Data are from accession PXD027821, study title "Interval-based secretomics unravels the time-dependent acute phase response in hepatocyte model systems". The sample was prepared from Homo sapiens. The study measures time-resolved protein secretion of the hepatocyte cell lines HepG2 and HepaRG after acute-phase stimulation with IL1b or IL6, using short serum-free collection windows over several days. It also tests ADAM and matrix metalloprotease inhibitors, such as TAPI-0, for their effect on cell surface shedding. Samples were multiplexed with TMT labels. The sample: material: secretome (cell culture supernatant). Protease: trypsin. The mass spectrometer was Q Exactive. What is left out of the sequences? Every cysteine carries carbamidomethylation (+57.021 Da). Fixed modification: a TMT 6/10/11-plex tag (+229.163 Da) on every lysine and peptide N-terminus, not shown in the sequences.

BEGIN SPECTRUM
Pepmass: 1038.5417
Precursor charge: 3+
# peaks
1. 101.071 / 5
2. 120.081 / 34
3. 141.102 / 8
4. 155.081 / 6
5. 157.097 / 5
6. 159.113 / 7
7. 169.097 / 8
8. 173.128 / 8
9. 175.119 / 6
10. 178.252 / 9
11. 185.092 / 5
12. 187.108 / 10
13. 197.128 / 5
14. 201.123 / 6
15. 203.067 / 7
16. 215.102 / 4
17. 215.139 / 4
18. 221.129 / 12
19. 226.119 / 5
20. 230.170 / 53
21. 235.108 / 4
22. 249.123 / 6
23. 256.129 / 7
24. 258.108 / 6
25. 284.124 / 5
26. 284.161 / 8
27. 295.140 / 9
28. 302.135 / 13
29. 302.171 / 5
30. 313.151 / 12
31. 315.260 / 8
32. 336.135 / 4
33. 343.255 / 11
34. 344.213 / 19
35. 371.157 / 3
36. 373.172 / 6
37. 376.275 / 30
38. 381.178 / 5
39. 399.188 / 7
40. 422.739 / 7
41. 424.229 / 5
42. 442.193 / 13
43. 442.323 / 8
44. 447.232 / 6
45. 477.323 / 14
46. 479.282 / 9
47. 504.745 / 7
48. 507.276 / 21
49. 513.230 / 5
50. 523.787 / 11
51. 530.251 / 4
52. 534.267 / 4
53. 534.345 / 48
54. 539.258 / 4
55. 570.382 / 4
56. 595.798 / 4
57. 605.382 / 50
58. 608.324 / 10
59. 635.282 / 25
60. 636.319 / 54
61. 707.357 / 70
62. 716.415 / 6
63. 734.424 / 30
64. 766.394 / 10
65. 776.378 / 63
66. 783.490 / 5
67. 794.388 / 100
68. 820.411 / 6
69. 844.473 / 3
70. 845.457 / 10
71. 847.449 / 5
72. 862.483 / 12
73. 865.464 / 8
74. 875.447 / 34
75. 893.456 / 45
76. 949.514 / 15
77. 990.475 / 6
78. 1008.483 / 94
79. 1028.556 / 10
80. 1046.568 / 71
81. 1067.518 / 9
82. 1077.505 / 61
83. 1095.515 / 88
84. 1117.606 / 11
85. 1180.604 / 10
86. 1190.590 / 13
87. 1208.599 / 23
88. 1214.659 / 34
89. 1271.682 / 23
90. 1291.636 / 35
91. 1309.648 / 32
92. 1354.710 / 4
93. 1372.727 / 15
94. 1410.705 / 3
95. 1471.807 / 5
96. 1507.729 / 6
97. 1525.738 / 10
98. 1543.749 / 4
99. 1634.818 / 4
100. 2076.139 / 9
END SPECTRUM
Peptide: NYEASVDSLTFSVVTGPAPSQEAGTK
Reliability: very high
Modifications: only the fixed ones
Calculated mass: 3112.5970 Da
Error: +2.0 ppm
Intensity explained: 91%
Organism: Homo sapiens
Observed mass: 3112.603 Da
Assignments: 101.071 (imm. Q), 120.081 (imm. F), 141.102 (internal PA-CO), 155.081 (internal GP), 157.097 (internal PS-CO), 159.113 (internal SV-CO), 169.097 (internal PA), 173.128 (internal SL-CO), 185.092 (internal PS), 187.108 (internal SV), 197.128 (internal LT-H2O), 201.123 (internal SL), 203.067 (internal DS), 215.102 (internal VD), 215.139 (internal LT), 221.129 (internal TF-CO), 226.119 (internal GPA), 230.170 (whole tag), 235.108 (internal FS), 249.123 (internal TF), 256.129 (internal TGP), 258.108 (internal QE), 284.124 (internal SVD-H2O), 284.161 (internal SLT-H2O), 295.140 (internal PSQ-H2O), 302.135 (internal SVD), 302.171 (internal SLT), 313.151 (internal PSQ), 344.213 (b1), 373.172 (internal ASVD), 376.275 (y1), 422.739 (y6-H2O++), 442.193 (internal PSQE), 477.323 (y2), 479.282 (a2), 507.276 (b2), 513.230 (internal PSQEA), 523.787 (y8++), 534.345 (y3), 605.382 (y4), 608.324 (a3), 636.319 (b3), 707.357 (b4), 716.415 (y5-H2O), 734.424 (y5), 766.394 (a5), 776.378 (b5-H2O), 794.388 (b5), 844.473 (y6-H2O), 845.457 (y6-NH3), 862.483 (y6), 865.464 (a6), 875.447 (b6-H2O), 893.456 (b6), 949.514 (y7), 990.475 (b7-H2O), 1008.483 (b7), 1028.556 (y8-H2O), 1046.568 (y8), 1067.518 (a8), 1077.505 (b8-H2O), 1095.515 (b8), 1117.606 (y9), 1180.604 (a9), 1190.590 (b9-H2O), 1208.599 (b9), 1214.659 (y10), 1271.682 (y11), 1291.636 (b10-H2O), 1309.648 (b10), 1354.710 (y12-H2O), 1372.727 (y12), 1471.807 (y13), 1525.738 (b12-H2O), 1543.749 (b12)